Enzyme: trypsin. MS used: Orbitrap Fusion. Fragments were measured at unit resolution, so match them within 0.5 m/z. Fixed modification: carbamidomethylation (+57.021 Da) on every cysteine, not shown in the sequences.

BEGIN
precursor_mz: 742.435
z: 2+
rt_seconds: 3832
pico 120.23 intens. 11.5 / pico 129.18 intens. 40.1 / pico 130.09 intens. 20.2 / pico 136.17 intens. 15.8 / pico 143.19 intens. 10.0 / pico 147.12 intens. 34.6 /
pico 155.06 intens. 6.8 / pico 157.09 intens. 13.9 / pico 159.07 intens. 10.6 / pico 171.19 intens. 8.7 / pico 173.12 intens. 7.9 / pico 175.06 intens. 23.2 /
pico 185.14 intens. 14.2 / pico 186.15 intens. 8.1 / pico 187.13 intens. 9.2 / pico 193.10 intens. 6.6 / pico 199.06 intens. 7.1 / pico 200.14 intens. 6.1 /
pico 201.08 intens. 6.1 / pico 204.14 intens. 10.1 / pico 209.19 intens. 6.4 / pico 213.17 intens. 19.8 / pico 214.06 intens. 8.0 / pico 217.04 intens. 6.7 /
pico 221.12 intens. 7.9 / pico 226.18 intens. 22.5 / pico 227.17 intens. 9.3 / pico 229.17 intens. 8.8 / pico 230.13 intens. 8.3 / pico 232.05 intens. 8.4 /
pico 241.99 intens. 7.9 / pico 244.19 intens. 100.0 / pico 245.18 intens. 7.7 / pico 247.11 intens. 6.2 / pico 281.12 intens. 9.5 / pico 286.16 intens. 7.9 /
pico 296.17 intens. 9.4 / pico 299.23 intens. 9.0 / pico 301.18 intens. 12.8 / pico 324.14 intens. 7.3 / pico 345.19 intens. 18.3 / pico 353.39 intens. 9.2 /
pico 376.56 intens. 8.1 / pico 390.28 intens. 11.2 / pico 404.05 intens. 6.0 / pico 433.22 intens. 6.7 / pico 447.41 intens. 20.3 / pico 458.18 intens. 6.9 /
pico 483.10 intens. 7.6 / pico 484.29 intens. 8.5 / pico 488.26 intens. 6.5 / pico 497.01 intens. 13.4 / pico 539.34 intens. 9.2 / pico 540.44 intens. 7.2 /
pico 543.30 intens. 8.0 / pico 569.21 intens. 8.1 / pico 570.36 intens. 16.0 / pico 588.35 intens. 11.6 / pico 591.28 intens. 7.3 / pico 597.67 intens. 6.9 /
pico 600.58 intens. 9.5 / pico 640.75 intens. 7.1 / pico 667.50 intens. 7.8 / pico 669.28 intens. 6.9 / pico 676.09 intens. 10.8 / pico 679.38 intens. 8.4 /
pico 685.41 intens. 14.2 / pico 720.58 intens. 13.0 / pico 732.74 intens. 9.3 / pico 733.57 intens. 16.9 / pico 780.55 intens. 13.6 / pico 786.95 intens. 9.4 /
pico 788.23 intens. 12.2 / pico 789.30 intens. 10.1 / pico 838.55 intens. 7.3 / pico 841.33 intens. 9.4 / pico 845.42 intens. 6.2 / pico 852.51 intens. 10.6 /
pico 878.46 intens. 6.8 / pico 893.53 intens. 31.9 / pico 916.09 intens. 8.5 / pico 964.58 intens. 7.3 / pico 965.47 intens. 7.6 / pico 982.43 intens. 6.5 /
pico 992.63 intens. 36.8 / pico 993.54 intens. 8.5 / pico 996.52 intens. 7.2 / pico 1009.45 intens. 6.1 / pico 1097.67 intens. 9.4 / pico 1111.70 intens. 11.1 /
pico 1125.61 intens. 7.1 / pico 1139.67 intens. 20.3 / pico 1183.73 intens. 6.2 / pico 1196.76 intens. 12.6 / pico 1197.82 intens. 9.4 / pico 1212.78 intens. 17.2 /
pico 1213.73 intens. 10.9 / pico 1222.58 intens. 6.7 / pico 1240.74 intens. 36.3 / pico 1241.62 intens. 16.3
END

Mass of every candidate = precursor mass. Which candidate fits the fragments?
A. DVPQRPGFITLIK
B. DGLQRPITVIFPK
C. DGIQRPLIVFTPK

Pick C, DGIQRPLIVFTPK. Matched b and y ions stand at 4 for A, 12 for B and 19 for C.

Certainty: firm, 99%
Peak annotations:
| m/z | ion |
|---|---|
| 244.19 | y(2) |
| 129.18 | y(1)-H2O |
| 992.63 | b(9) |
| 1240.74 | b(11) |
| 147.12 | y(1) |
| 893.53 | b(8) |
| 226.18 | y(2)-H2O |
| 447.41 | b(8)++ |
| 1139.67 | b(10) |
| 345.19 | y(3) |
| 1212.78 | a(11) |
| 733.57 | parent-H2O++ |
| 1241.62 | b(11) isotope |
| 570.36 | b(5) |
| 780.55 | b(7) |
| 497.01 | b(9)++ |
| 120.23 | imm F |
| 1111.70 | a(10) |
| 993.54 | b(9) isotope |
| 173.12 | b(2) |
| 286.16 | b(3) |
| 667.50 | b(6) |
| 591.28 | y(5) |
| 964.58 | a(9) |
| 155.06 | b(2)-H2O |